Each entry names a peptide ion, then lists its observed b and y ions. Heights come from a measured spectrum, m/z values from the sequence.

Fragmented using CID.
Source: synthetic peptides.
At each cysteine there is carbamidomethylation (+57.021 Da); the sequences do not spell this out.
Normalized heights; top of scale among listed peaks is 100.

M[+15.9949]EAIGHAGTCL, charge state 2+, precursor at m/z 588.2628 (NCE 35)
[277.085,35] [b2]|[292.133,19] [y2]|[328.147,1] [b6++]|[348.122,57] [b3]
[358.163,1] [y7++]|[392.176,1] [b8++]|[393.180,5] [y3]|[414.705,2] [y8++]
[450.202,6] [y4]|[450.224,6] [y9++]|[461.206,37] [b4]|[514.745,2] [y10++]
[518.228,3] [b5]|[521.239,12] [y5]|[522.716,69] [b10++]|[655.287,11] [b6]
[658.298,7] [y6]|[715.319,100] [y7]|[726.324,13] [b7]|[783.345,10] [b8]
[828.403,61] [y8]|[884.393,24] [b9]|[899.440,49] [y9]|[1028.483,3] [y10]
[1044.424,3] [b10]

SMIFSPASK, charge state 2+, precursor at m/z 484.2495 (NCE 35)
[147.113,1] [y1]|[219.080,44] [b2]|[234.145,2] [y2]|[245.137,1] [y5++]
[305.182,1] [y3]|[318.671,1] [y6++]|[332.164,32] [b3]|[375.213,30] [y7++]
[402.235,7] [y4]|[440.733,2] [y8++]|[479.232,1] [b4]|[489.267,5] [y5]
[566.264,3] [b5]|[636.335,91] [y6]|[663.317,1] [b6]|[734.354,1] [b7]
[749.419,100] [y7]|[821.386,1] [b8]|[880.460,1] [y8]

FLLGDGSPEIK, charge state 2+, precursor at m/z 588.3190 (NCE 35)
[260.197,4] [y2]|[261.160,40] [b2]|[287.166,1] [y5++]|[373.190,1] [y7++]
[374.244,13] [b3]|[389.239,1] [y3]|[401.701,1] [y8++]|[431.265,6] [b4]
[458.243,25] [y9++]|[486.292,15] [y4]|[514.785,4] [y10++]|[546.292,13] [b5]
[573.324,4] [y5]|[603.314,1] [b6]|[630.346,19] [y6]|[690.346,7] [b7]
[745.373,14] [y7]|[787.398,1] [b8]|[802.394,67] [y8]|[915.478,100] [y9]
[916.441,40] [b9]|[1028.562,1] [y10]|[1029.525,6] [b10]

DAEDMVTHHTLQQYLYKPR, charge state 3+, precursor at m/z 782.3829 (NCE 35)
[272.172,13] [y2]|[282.169,11] [y4++]|[316.114,6] [b3]|[400.267,11] [y3]
[420.242,6] [y6++]|[431.141,15] [b4]|[450.182,8] [b8++]|[484.272,7] [y7++]
[518.711,5] [b9++]|[548.301,10] [y8++]|[562.181,13] [b5]|[563.330,50] [y4]
[569.235,24] [b10++]|[604.843,11] [y9++]|[625.777,13] [b11++]|[655.367,17] [y10++]
[661.250,22] [b6]|[676.414,64] [y5]|[689.806,49] [b12++]|[723.896,39] [y11++]
[753.836,94] [b13++]|[762.297,22] [b7]|[792.426,15] [y12++]|[835.367,47] [b14++]
[839.477,40] [y6]|[842.950,87] [y13++]|[891.909,14] [b15++]|[892.484,85] [y14++]
[899.356,19] [b8]|[958.004,52] [y15++]|[967.536,33] [y7]|[973.441,16] [b16++]
[1015.517,100] [y16++]|[1036.415,12] [b9]|[1037.489,16] [b17++]|[1080.039,23] [y17++]
[1086.015,4] [b18++]|[1095.595,28] [y8]|[1115.557,4] [y18++]|[1137.463,6] [b10]
[1208.679,13] [y9]|[1250.547,8] [b11]|[1309.726,6] [y10]|[1378.606,6] [b12]
[1446.785,2] [y11]|[1506.664,1] [b13]|[1669.728,1] [b14]|[1684.892,1] [y13]

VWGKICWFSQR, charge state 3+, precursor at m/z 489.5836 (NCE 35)
[152.092,1] [y2++]|[175.119,1] [y1]|[195.608,1] [y3++]|[236.139,1] [b4++]
[269.143,1] [y4++]|[286.155,9] [b2]|[303.178,1] [y2]|[343.176,1] [b3]
[362.182,1] [y5++]|[372.697,2] [b6++]|[390.210,4] [y3]|[442.198,1] [y6++]
[465.736,2] [b7++]|[471.271,18] [b4]|[498.740,1] [y7++]|[537.278,3] [y4]
[539.271,1] [b8++]|[562.787,1] [y8++]|[582.787,1] [b9++]|[584.355,1] [b5]
[591.298,100] [y9++]|[646.816,1] [b10++]|[684.338,43] [y10++]|[723.357,1] [y5]
[744.386,1] [b6]|[883.388,1] [y6]|[930.465,1] [b7]|[996.472,1] [y7]
[1077.534,1] [b8]|[1124.567,1] [y8]|[1181.588,1] [y9]

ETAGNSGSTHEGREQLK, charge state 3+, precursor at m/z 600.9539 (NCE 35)
[231.098,2] [b2]|[259.153,1] [y4++]|[260.197,1] [y2]|[302.135,1] [b3]
[337.203,1] [y5++]|[359.156,1] [b4]|[365.714,16] [y6++]|[388.255,1] [y3]
[430.235,5] [y7++]|[471.699,1] [b10++]|[473.199,1] [b5]|[498.765,6] [y8++]
[517.298,1] [y4]|[536.221,1] [b11++]|[549.289,8] [y9++]|[560.231,1] [b6]
[592.805,9] [y10++]|[617.253,1] [b7]|[621.315,92] [y11++]|[642.782,1] [b13++]
[664.831,100] [y12++]|[673.399,1] [y5]|[704.285,2] [b8]|[707.303,1] [b14++]
[721.853,41] [y13++]|[730.421,1] [y6]|[750.363,62] [y14++]|[771.332,1] [b15++]
[785.882,82] [y15++]|[805.332,1] [b9]|[827.874,6] [b16++]|[859.463,1] [y7]
[942.391,1] [b10]|[1071.434,1] [b11]|[1097.570,1] [y9]

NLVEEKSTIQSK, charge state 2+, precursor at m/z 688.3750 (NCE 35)
[228.134,13] [b2]|[234.145,10] [y2]|[327.203,32] [b3]|[332.187,1] [y6++]
[357.195,1] [b6++]|[362.203,9] [y3]|[396.235,1] [y7++]|[456.245,8] [b4]
[460.756,7] [y8++]|[475.287,9] [y4]|[507.777,2] [b9++]|[525.277,5] [y9++]
[574.812,100] [y10++]|[576.335,16] [y5]|[585.288,10] [b5]|[615.322,3] [b11++]
[631.354,21] [y11++]|[663.367,60] [y6]|[713.383,4] [b6]|[791.462,40] [y7]
[800.415,7] [b7]|[901.463,4] [b8]|[920.505,47] [y8]|[1014.547,12] [b9]
[1049.547,93] [y9]|[1142.605,12] [b10]|[1148.616,44] [y10]|[1229.637,6] [b11]
[1261.700,1] [y11]

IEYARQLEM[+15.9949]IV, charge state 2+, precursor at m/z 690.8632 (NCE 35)
[231.170,4] [y2]|[243.134,3] [b2]|[317.171,1] [b5++]|[378.206,5] [y3]
[381.201,2] [b6++]|[406.197,1] [b3]|[437.743,1] [b7++]|[452.750,1] [y7++]
[477.234,2] [b4]|[488.268,2] [y8++]|[502.264,3] [b8++]|[507.248,6] [y4]
[569.800,9] [y9++]|[575.782,100] [b9++]|[620.332,3] [y5]|[632.324,57] [b10++]
[634.321,8] [y10++]|[748.391,3] [y6]|[761.394,3] [b6]|[874.478,11] [b7]
[904.492,3] [y7]|[975.529,3] [y8]|[1003.521,9] [b8]|[1138.593,4] [y9]
[1150.556,13] [b9]|[1263.640,1] [b10]

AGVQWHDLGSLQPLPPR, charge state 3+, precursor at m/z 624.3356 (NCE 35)
[175.119,1] [y1]|[185.116,1] [y3++]|[228.134,1] [b3]|[272.172,1] [y2]
[290.184,11] [y5++]|[340.169,1] [b6++]|[354.214,3] [y6++]|[356.193,1] [b4]
[369.224,16] [y3]|[410.756,1] [y7++]|[454.225,1] [b8++]|[454.272,1] [y8++]
[482.309,4] [y4]|[482.735,4] [b9++]|[526.251,2] [b10++]|[539.324,1] [y10++]
[542.272,1] [b5]|[579.361,79] [y5]|[582.793,8] [b11++]|[646.823,100] [b12++]
[665.367,1] [y12++]|[679.331,1] [b6]|[695.349,3] [b13++]|[707.420,8] [y6]
[751.891,19] [b14++]|[758.407,1] [y13++]|[794.358,1] [b7]|[820.504,1] [y7]
[822.436,1] [y14++]|[848.944,1] [b16++]|[871.970,1] [y15++]|[900.481,1] [y16++]
[907.442,2] [b8]|[907.536,2] [y8]|[964.464,2] [b9]|[964.557,2] [y9]
[1051.496,3] [b10]|[1077.641,1] [y10]|[1164.580,4] [b11]|[1292.638,7] [b12]

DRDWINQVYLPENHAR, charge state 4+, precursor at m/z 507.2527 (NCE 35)
[166.424,1] [y4+++]|[175.119,1] [y1]|[192.111,1] [y3++]|[194.085,1] [b3++]
[209.438,1] [y5+++]|[246.156,1] [y2]|[249.133,4] [y4++]|[272.135,1] [b2]
[279.484,1] [y7+++]|[287.124,1] [b4++]|[333.838,3] [y8+++]|[343.666,4] [b5++]
[362.180,26] [y6++]|[366.861,6] [y9+++]|[383.215,1] [y3]|[387.162,3] [b3]
[400.688,11] [b6++]|[409.547,12] [y10+++]|[418.722,13] [y7++]|[447.562,40] [y11+++]
[464.717,23] [b7++]|[485.256,3] [y12+++]|[497.258,7] [y4]|[500.254,100] [y8++]
[514.251,14] [b8++]|[547.283,1] [y13+++]|[549.788,54] [y9++]|[573.242,6] [b4]
[585.625,1] [y14+++]|[594.285,2] [b14+++]|[595.783,2] [b9++]|[613.817,21] [y10++]
[626.300,1] [y5]|[652.325,1] [b10++]|[670.839,16] [y11++]|[686.326,19] [b5]
[700.852,1] [b11++]|[723.353,6] [y6]|[727.381,1] [y12++]|[765.373,1] [b12++]
[800.369,4] [b6]|[820.421,1] [y13++]|[822.394,1] [b13++]|[836.437,1] [y7]
[926.442,1] [b15++]|[928.427,5] [b7]|[999.501,1] [y8]|[1027.496,1] [b8]
[1098.569,1] [y9]|[1190.559,1] [b9]

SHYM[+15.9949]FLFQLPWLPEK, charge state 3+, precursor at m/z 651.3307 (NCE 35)
[225.098,1] [b2]|[268.102,1] [b4++]|[276.155,4] [y2]|[373.208,19] [y3]
[385.216,21] [y6++]|[388.162,2] [b3]|[398.178,3] [b6++]|[441.758,22] [y7++]
[471.713,11] [b7++]|[486.292,7] [y4]|[535.742,21] [b8++]|[579.321,11] [y9++]
[592.284,100] [b9++]|[640.810,4] [b10++]|[672.372,3] [y5]|[682.265,3] [b5]
[709.398,2] [y11++]|[733.850,4] [b11++]|[769.424,75] [y6]|[790.392,28] [b12++]
[795.349,7] [b6]|[838.918,3] [b13++]|[864.447,1] [y13++]|[882.508,10] [y7]
[903.440,5] [b14++]|[932.976,1] [y14++]|[942.418,6] [b7]|[1010.567,2] [y8]
[1070.476,9] [b8]|[1157.635,2] [y9]|[1183.560,7] [b9]|[1280.613,1] [b10]

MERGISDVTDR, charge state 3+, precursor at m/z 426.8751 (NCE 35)
[145.577,1] [y2++]|[175.119,6] [y1]|[196.100,2] [y3++]|[209.099,1] [b3++]
[237.610,1] [b4++]|[245.635,8] [y4++]|[261.090,3] [b2]|[290.146,10] [y2]
[294.152,11] [b5++]|[303.148,5] [y5++]|[337.668,13] [b6++]|[346.664,12] [y6++]
[391.194,100] [y3]|[395.182,49] [b7++]|[403.206,1] [y7++]|[417.191,1] [b3]
[431.717,2] [y8++]|[444.716,25] [b8++]|[474.213,1] [b4]|[490.262,29] [y4]
[495.240,3] [b9++]|[509.767,8] [y9++]|[552.753,3] [b10++]|[574.289,23] [y10++]
[587.297,25] [b5]|[605.289,17] [y5]|[674.329,11] [b6]|[692.321,10] [y6]
[789.356,18] [b7]|[805.405,1] [y7]|[862.427,1] [y8]|[888.424,2] [b8]
[989.472,1] [b9]